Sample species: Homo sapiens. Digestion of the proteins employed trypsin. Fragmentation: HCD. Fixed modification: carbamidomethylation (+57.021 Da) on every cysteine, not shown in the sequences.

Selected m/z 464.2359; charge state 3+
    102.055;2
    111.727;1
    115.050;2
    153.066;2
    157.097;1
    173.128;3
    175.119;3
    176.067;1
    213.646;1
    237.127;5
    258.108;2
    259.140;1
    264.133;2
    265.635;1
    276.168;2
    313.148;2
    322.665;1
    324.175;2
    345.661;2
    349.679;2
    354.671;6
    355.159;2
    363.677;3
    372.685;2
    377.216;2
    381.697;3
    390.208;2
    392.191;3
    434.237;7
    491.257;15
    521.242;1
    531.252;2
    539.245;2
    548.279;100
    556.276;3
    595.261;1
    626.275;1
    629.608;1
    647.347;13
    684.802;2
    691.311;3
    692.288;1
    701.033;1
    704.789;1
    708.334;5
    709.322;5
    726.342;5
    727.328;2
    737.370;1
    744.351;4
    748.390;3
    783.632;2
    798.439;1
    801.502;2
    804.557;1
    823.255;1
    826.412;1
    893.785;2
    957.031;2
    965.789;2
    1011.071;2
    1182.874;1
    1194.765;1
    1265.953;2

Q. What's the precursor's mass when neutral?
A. The expression (m/z − 1.00728) × 3 evaluates to 1389.686 Da.

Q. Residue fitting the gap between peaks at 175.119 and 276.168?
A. The spacing comes out at 101.049. That corresponds to threonine (T), residue mass 101.048.

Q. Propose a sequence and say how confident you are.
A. [+42.0106]-QKQESTVGGGTTR
Assignment confidence: confident

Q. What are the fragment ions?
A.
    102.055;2 [imm E]
    111.727;1 [n/a]
    115.050;2 [int. GG]
    153.066;2 [n/a]
    157.097;1 [int. VG]
    173.128;3 [n/a]
    175.119;3 [y1]
    176.067;1 [n/a]
    213.646;1 [n/a]
    237.127;5 [y5-H2O 2+]
    258.108;2 [int. QE]
    259.140;1 [y2-NH3]
    264.133;2 [n/a]
    265.635;1 [y6-H2O 2+]
    276.168;2 [y2]
    313.148;2 [b5-H2O 2+]
    322.665;1 [n/a]
    324.175;2 [y7 2+]
    345.661;2 [n/a]
    349.679;2 [n/a]
    354.671;6 [n/a]
    355.159;2 [n/a]
    363.677;3 [b6-H2O 2+]
    372.685;2 [b6 2+]
    377.216;2 [y3]
    381.697;3 [n/a]
    390.208;2 [n/a]
    392.191;3 [n/a]
    434.237;7 [y4]
    491.257;15 [y5]
    521.242;1 [n/a]
    531.252;2 [y6-NH3]
    539.245;2 [b4-NH3]
    548.279;100 [y6]
    556.276;3 [b4]
    595.261;1 [n/a]
    626.275;1 [b5-NH3]
    629.608;1 [n/a]
    647.347;13 [y7]
    684.802;2 [n/a]
    691.311;3 [n/a]
    692.288;1 [n/a]
    701.033;1 [n/a]
    704.789;1 [n/a]
    708.334;5 [n/a]
    709.322;5 [n/a]
    726.342;5 [b6-H2O]
    727.328;2 [b6-NH3]
    737.370;1 [n/a]
    744.351;4 [b6]
    748.390;3 [y8]
    783.632;2 [n/a]
    798.439;1 [n/a]
    801.502;2 [n/a]
    804.557;1 [n/a]
    823.255;1 [n/a]
    826.412;1 [n/a]
    893.785;2 [n/a]
    957.031;2 [n/a]
    965.789;2 [n/a]
    1011.071;2 [n/a]
    1182.874;1 [n/a]
    1194.765;1 [n/a]
    1265.953;2 [n/a]

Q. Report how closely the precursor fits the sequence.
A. A theoretical m/z of 464.2356 puts the error at +0.8 ppm.

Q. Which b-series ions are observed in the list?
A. b4 and b6.